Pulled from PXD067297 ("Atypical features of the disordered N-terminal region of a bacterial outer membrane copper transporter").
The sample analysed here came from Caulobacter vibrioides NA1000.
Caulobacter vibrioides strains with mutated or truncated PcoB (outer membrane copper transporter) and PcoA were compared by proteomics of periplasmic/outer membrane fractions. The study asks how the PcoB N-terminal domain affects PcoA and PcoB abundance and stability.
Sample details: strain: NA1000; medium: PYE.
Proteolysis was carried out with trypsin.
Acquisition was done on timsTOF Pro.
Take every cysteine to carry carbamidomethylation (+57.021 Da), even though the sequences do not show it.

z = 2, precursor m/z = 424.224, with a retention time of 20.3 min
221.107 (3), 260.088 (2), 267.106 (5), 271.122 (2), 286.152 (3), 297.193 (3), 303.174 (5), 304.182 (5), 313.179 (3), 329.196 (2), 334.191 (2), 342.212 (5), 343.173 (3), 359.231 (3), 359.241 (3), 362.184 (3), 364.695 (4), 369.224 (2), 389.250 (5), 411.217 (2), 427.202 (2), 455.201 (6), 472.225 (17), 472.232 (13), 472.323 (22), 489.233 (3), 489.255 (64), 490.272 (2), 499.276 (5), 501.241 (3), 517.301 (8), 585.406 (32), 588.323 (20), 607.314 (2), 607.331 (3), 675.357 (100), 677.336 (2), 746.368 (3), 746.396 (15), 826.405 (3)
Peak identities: y(3) +GAR 303.174, y(4) +W 489.255, y(5) +V 588.323, y(6) +S 675.357, y(7) +A 746.396, y(3)-NH3 286.152, y(4)-NH3 472.232, y(7)-H2O++ 364.695, int(VWG) 343.173
Proposed sequence: TASVWGAR - 0.99
Modified residues: none; Monoisotopic mass: 846.4348 Da; Explained intensity: 58%; Cleavages seen: 5 of 7; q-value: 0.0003; Protein: Phosphatidylglycerol--prolipoprotein diacylglyceryl transferase (lgt, B8GZV6); Protein positions: 48-55; Organism: Caulobacter vibrioides